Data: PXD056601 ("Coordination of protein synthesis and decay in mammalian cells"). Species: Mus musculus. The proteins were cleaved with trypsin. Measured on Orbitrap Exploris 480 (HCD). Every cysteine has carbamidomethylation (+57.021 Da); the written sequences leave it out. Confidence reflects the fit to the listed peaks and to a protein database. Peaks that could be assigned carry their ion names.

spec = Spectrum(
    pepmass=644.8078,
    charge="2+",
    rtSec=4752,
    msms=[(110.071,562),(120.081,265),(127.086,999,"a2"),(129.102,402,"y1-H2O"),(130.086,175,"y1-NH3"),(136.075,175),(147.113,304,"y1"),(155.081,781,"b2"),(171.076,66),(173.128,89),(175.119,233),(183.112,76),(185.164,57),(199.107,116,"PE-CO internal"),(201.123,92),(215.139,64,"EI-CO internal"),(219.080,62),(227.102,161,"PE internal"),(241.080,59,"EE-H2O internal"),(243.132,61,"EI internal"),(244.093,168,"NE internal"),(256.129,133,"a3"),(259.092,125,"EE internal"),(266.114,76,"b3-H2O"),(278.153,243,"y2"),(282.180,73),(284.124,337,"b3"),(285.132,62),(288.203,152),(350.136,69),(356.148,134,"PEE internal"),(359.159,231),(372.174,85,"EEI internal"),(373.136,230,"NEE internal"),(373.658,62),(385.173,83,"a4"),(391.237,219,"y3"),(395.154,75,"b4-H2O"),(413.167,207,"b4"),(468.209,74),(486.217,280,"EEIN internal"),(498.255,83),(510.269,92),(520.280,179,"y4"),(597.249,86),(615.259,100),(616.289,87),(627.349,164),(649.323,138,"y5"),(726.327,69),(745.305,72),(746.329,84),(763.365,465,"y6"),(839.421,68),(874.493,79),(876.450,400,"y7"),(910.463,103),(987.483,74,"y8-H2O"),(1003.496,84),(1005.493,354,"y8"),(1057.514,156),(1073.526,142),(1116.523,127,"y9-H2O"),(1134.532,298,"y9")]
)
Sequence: GPEEINEELMK
How sure: very strong
Elemental formula: C54H89N13O21S; Calculated mass: 1287.6017 Da; Precursor error: -0.5 ppm; Intensity explained: 66%; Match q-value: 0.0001; From protein: Cytosolic phospholipase A2 (Pla2g4a, P47713); Location: 247-257; Taxon: Mus musculus; Measured neutral mass: 1287.601 Da; Residues whose order the peaks leave open: G1-P2